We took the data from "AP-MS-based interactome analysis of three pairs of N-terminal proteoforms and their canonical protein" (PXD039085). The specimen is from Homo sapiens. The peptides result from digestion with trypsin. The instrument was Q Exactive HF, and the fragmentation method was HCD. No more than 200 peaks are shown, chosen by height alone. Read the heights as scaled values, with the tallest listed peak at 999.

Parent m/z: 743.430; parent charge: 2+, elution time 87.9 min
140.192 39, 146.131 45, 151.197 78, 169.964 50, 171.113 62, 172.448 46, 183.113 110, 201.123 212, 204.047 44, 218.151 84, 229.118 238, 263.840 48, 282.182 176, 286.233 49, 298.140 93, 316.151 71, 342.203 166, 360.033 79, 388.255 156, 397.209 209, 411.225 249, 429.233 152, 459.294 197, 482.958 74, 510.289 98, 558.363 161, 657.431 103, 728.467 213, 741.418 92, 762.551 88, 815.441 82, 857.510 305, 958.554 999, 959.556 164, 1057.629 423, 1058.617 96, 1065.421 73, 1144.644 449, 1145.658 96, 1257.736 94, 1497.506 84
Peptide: LDLSVTEAVVAGIAK
Estimated probability: 0.99
Modifications: none
Elemental formula: C66H116N16O22
Matched intensity: 74%
Bond coverage: 11 of 14
Organism: Homo sapiens
Observed mass: 1484.845 Da
Order taken from the database: L1-D2, G12-I13, A14-K15
Peak identities: 958.554 = y10; 1144.644 = y12; 1057.629 = y11; 857.510 = y9; 411.225 = b4-H2O; 229.118 = b2; 728.467 = y8; 201.123 = a2; 459.294 = y5; 342.203 = b3; 959.556 = y10 isotope; 558.363 = y6; 388.255 = y4; 429.233 = b4; 657.431 = y7; 510.289 = b5-H2O; 1257.736 = y13; 298.140 = internal DLS-H2O; 218.151 = y2; 316.151 = internal DLS; 171.113 = internal AV